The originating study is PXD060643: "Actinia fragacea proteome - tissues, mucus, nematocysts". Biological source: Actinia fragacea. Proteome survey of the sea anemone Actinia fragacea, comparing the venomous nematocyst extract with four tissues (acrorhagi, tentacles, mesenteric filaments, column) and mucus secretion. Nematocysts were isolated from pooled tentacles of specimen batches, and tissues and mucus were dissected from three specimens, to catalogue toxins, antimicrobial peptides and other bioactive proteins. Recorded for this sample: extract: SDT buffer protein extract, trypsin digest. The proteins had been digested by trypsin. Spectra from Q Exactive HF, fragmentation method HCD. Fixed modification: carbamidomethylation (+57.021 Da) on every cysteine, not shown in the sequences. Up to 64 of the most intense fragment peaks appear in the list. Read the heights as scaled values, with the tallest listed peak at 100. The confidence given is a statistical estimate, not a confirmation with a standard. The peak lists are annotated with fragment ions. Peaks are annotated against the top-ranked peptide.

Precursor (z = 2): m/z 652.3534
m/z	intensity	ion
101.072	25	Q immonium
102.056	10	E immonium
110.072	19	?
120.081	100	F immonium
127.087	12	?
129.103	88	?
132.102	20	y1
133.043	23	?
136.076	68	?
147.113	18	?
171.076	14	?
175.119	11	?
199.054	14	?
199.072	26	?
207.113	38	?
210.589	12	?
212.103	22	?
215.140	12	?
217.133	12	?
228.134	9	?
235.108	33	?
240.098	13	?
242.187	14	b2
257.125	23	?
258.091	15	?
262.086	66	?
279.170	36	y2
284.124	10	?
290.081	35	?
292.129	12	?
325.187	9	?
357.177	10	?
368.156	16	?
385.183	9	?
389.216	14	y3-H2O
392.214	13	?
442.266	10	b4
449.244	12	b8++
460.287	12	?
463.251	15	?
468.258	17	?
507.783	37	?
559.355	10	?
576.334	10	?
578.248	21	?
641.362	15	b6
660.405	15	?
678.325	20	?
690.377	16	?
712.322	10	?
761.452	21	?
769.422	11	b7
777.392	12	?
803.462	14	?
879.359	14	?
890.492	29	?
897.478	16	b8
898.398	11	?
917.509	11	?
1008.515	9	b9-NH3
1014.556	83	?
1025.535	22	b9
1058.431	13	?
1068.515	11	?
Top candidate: LKEAAQQQQFI
Estimated probability: 99%
Alternative assignments: -
Modifications: none
Chemical formula: C58H94N16O18
Error: -0.7 ppm
Matched intensity: 23%
Stretches of unproven order: L1-K2, E3-A4, A5-Q6